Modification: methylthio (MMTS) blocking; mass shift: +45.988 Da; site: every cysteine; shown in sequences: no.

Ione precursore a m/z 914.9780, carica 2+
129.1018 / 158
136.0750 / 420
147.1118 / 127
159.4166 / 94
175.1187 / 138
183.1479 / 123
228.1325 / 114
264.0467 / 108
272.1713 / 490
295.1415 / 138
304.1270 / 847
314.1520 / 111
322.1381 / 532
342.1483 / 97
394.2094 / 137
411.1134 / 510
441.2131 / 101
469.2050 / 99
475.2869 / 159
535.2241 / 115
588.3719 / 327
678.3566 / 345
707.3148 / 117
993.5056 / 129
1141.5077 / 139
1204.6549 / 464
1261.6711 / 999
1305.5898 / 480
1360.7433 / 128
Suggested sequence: SSFFVGPASVFDLNLTK (good)
PTMs: none | Chemical formula: C86H129N19O25 | Monoisotopic mass: 1827.9407 Da | Precursor mass error: +0.4 ppm | Matched intensity: 56% | Bond coverage: 7 of 16 | Source protein: Transcriptional activator protein DAL81 (DAL81, P21657) | Organism: Saccharomyces cerevisiae | Measured neutral mass: 1827.941 Da | Order taken from the database: S1-F3, P7-D12, N14-T16
Fragment matches:
129.1018 / 158 "y1-H2O"
136.0750 / 420 "unknown"
147.1118 / 127 "y1"
159.4166 / 94 "unknown"
175.1187 / 138 "unknown"
183.1479 / 123 "unknown"
228.1325 / 114 "internal-LN"
264.0467 / 108 "unknown"
272.1713 / 490 "unknown"
295.1415 / 138 "internal-FF"
304.1270 / 847 "b3-H2O"
314.1520 / 111 "unknown"
322.1381 / 532 "b3"
342.1483 / 97 "unknown"
394.2094 / 137 "internal-FFV"
411.1134 / 510 "unknown"
441.2131 / 101 "a4"
469.2050 / 99 "b4"
475.2869 / 159 "y4"
535.2241 / 115 "unknown"
588.3719 / 327 "y5"
678.3566 / 345 "unknown"
707.3148 / 117 "unknown"
993.5056 / 129 "unknown"
1141.5077 / 139 "unknown"
1204.6549 / 464 "y11"
1261.6711 / 999 "y12"
1305.5898 / 480 "unknown"
1360.7433 / 128 "y13"

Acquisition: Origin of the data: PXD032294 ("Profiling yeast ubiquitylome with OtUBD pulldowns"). Taxonomy: Saccharomyces cerevisiae. Conditions of this sample: material: whole cell lysate, affinity pulldown eluate; medium: YPD; time: mid-exponential phase. Protease for the digest: trypsin. MS instrument: Q Exactive.